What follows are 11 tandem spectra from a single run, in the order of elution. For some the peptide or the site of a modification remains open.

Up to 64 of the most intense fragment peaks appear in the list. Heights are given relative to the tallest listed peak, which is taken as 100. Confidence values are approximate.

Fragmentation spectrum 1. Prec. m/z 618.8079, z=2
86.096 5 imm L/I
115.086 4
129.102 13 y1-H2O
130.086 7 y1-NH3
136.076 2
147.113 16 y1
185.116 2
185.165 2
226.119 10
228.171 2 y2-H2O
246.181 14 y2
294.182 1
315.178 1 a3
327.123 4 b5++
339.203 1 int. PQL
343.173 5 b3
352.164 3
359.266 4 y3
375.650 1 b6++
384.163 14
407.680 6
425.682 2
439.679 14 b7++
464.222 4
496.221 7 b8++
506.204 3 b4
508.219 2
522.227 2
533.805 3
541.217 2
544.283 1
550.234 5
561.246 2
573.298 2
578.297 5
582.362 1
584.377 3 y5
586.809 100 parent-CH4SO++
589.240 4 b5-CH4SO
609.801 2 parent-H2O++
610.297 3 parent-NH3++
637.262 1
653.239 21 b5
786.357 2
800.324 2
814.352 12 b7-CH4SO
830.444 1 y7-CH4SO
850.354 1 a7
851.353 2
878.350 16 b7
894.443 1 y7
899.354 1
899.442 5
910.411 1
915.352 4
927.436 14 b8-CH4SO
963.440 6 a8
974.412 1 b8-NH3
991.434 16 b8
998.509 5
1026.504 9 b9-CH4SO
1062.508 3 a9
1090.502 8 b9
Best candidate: RADM(diox)M(ox)PQLVK
Match probability: 0.90
Close rivals: nothing close
Modifications: dioxidation on M4 and oxidation on M5; Share of listed intensity explained: 77%; Precursor neutral mass: 1235.601 Da

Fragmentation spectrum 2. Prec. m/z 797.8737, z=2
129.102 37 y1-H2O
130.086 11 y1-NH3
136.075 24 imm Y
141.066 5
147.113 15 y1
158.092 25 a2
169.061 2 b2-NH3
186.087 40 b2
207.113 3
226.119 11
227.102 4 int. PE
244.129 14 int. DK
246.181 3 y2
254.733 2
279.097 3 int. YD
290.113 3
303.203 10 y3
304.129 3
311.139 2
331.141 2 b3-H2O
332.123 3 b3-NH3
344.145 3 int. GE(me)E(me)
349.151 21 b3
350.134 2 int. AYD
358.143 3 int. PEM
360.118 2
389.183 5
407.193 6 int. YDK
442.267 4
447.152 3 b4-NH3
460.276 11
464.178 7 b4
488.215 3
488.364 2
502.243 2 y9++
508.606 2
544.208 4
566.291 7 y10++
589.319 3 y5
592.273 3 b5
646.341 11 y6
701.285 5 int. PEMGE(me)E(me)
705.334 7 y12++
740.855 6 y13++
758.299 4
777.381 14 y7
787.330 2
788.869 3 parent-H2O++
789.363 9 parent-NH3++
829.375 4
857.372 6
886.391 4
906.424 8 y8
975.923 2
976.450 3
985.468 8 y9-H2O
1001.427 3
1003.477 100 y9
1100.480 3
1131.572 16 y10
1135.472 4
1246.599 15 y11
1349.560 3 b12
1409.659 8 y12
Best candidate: NAYDKPEMGE(me)E(me)GVK
Match probability: 0.30
Close rivals: anything else (0.70)
Precursor neutral mass: 1593.733 Da

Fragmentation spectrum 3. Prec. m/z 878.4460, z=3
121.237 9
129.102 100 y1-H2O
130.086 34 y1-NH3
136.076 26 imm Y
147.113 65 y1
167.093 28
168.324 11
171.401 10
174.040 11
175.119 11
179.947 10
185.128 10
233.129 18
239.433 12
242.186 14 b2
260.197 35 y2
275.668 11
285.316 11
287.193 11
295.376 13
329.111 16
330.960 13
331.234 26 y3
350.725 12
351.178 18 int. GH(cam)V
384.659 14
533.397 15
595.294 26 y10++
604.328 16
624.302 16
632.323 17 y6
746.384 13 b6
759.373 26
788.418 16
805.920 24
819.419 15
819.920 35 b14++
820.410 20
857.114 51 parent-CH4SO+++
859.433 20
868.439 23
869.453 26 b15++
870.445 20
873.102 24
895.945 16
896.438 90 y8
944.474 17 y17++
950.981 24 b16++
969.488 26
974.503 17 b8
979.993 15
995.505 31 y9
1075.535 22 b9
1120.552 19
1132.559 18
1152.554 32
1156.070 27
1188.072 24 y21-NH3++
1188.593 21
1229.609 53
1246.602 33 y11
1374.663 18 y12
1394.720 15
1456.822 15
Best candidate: KLTM(ox)QQVETIAQGH(cam)VYTGEDALK
Match probability: 0.70
Close rivals: anything else (0.30)
Precursor neutral mass: 2632.316 Da

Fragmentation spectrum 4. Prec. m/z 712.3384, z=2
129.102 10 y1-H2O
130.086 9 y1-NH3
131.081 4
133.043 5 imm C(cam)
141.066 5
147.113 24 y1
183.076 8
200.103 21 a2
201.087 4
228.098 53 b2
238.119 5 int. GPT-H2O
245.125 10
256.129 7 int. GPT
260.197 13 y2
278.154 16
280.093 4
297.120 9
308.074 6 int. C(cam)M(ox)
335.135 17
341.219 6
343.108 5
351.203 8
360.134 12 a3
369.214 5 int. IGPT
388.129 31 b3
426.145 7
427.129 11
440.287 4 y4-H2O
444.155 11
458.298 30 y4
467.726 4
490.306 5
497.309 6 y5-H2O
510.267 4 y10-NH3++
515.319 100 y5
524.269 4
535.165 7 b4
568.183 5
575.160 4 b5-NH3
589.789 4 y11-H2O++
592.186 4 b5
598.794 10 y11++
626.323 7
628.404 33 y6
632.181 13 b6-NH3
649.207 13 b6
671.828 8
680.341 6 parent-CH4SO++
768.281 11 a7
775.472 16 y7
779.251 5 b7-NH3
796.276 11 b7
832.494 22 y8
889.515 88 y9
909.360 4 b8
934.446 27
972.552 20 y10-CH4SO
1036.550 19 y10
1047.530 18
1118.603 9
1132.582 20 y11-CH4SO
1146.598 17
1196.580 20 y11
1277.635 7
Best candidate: (+26)-SNC(cam)M(ox)GGFIGPTIK
Match probability: 0.80
Close rivals: anything else (0.20)
Precursor neutral mass: 1422.662 Da

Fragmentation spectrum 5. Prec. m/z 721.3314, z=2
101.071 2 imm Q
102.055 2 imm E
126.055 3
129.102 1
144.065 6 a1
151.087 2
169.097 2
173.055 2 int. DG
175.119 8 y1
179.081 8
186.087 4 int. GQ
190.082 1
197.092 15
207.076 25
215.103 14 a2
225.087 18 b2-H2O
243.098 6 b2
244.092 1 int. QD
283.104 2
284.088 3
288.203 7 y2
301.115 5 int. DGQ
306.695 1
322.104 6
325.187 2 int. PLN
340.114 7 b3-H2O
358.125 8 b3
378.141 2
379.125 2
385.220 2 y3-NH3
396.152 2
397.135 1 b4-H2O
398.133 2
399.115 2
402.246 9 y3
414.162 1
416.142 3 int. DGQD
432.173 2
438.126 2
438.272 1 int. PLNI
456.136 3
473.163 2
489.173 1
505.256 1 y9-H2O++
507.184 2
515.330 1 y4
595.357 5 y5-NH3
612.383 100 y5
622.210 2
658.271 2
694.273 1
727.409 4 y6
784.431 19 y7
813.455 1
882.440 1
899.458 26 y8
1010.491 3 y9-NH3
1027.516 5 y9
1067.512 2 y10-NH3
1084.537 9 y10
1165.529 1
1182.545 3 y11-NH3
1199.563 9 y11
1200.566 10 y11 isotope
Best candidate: (ac)-EADGQDGDPLNIR
Match probability: 0.70
Close rivals: anything else (0.30)
Precursor neutral mass: 1440.648 Da

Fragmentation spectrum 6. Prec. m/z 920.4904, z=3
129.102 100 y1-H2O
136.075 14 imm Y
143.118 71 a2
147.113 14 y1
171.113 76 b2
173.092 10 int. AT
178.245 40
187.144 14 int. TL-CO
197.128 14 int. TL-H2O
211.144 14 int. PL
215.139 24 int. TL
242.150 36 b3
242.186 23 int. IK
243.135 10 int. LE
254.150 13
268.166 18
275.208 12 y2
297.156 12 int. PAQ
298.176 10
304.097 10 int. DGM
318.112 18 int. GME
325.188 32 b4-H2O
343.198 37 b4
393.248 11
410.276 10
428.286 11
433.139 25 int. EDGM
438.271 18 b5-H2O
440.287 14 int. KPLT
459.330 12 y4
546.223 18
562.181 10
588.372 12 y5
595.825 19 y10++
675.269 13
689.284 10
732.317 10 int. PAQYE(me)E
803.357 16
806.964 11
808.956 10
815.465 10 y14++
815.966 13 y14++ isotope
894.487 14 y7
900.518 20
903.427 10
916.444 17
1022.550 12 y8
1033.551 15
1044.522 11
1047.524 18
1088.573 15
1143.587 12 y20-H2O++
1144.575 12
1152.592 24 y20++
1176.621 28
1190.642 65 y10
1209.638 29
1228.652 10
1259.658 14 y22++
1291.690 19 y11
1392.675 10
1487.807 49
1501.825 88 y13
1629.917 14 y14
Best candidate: GLATLEDGMEIKPLTPAQYE(me)EALKK
Match probability: 0.85
Close rivals: anything else (0.15)
Modifications: methylation on E20; Share of listed intensity explained: 68%; Precursor neutral mass: 2758.449 Da

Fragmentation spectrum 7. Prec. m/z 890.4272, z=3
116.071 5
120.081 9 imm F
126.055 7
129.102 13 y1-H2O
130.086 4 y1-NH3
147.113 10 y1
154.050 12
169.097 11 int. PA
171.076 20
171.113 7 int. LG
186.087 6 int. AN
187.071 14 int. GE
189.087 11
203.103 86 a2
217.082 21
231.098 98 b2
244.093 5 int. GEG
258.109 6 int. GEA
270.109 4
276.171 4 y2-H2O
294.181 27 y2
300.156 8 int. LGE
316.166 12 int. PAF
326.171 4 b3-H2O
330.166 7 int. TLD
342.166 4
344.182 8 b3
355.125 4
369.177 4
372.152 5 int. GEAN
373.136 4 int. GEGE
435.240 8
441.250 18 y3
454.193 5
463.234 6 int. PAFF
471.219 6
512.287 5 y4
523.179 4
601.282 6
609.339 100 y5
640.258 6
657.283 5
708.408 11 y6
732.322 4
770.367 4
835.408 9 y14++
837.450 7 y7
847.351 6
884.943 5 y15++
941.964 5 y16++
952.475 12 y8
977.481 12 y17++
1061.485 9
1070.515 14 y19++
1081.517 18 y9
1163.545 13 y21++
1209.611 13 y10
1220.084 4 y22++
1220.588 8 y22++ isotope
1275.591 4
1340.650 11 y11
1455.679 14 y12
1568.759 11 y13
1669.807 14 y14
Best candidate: SE(me)LGEGEANVTLDMKEDEVPAFFK
Match probability: 0.85
Close rivals: anything else (0.15)
Modifications: methylation on E2; Share of listed intensity explained: 81%; Precursor neutral mass: 2668.260 Da

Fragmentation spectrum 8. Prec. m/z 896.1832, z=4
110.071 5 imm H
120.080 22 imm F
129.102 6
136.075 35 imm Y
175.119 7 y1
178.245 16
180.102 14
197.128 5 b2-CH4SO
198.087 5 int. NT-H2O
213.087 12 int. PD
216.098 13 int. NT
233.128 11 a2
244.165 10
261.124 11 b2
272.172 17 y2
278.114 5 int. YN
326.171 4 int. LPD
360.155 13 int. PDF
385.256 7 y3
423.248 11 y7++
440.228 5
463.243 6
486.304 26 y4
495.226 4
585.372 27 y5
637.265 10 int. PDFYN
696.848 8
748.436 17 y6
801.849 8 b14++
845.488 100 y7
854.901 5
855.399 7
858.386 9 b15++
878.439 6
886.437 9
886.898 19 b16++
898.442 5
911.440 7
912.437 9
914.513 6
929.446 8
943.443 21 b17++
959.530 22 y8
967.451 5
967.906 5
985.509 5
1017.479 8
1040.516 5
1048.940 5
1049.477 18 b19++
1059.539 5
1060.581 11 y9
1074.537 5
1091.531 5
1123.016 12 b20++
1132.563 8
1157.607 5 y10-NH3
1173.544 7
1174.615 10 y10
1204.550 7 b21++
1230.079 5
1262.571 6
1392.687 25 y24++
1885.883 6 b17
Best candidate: LM(ox)GM(diox)GIFC(cam)HELGHALGLPDFYNTNPYVTLPR
Match probability: 0.80
Close rivals: anything else (0.20)
Precursor neutral mass: 3580.704 Da

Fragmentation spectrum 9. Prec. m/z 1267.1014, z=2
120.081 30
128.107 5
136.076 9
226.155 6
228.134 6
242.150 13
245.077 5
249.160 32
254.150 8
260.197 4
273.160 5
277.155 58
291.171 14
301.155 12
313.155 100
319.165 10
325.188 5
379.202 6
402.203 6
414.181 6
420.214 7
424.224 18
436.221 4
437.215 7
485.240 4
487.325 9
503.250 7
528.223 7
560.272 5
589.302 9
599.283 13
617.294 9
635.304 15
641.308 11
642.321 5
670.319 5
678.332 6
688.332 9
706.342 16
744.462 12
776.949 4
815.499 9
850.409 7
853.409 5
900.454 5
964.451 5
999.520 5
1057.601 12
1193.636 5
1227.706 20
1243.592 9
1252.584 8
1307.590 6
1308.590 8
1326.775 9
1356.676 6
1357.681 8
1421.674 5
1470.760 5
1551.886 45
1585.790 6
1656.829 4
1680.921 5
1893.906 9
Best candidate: no confident match
Precursor neutral mass: 2532.188 Da

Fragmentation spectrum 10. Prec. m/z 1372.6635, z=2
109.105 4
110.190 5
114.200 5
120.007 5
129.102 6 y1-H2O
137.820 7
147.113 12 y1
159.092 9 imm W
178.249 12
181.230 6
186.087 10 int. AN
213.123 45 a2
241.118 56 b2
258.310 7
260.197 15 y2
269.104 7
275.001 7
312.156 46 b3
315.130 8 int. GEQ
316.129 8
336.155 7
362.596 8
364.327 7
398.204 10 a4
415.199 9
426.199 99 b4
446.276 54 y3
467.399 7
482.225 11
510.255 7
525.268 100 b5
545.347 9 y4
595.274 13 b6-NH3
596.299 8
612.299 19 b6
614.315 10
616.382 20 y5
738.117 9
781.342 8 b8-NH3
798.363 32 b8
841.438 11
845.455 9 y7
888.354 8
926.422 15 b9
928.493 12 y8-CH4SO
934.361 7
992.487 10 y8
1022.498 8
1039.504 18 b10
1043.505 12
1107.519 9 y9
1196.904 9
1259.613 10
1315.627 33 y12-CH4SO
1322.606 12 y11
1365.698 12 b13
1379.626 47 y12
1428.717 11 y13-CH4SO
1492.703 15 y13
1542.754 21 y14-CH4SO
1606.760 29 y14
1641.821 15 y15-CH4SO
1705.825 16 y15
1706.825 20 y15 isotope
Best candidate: (+26)-DVANVSGEQIVNIGSQDM(ox)NDAVWLK
Match probability: 0.90
Close rivals: nothing close
Modifications: an acetaldehyde adduct on the N-terminus and oxidation on M18; Share of listed intensity explained: 80%; Precursor neutral mass: 2743.312 Da

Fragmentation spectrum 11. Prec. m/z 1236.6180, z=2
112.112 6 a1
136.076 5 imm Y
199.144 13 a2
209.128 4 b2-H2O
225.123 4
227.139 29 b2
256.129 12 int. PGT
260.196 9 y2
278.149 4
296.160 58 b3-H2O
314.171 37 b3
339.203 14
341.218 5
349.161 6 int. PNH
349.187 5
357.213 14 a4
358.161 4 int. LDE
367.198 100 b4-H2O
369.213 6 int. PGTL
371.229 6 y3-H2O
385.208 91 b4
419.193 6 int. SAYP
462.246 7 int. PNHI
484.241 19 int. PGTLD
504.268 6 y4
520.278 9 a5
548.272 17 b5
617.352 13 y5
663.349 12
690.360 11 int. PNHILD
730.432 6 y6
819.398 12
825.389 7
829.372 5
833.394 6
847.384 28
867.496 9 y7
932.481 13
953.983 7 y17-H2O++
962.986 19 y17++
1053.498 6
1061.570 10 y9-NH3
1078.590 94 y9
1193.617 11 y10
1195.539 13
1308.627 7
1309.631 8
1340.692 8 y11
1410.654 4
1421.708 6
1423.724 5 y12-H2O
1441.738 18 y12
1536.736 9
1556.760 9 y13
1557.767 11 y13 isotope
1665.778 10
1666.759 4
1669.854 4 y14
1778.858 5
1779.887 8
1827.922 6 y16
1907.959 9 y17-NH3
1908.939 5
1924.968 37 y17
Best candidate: (+26)-ISSAYPGTLDTFDPNHILDEIK
Match probability: 0.90
Close rivals: nothing close
Modifications: an acetaldehyde adduct on the N-terminus; Share of listed intensity explained: 79%; Precursor neutral mass: 2471.221 Da

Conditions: Sample from Prevotella intermedia ATCC 25611 = DSM 20706. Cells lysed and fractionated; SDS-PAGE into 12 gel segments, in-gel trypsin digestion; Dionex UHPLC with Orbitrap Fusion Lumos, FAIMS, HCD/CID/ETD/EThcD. The sample: strain: ATCC 25611. Proteins were cut into peptides with trypsin. Data were collected on Orbitrap Fusion Lumos.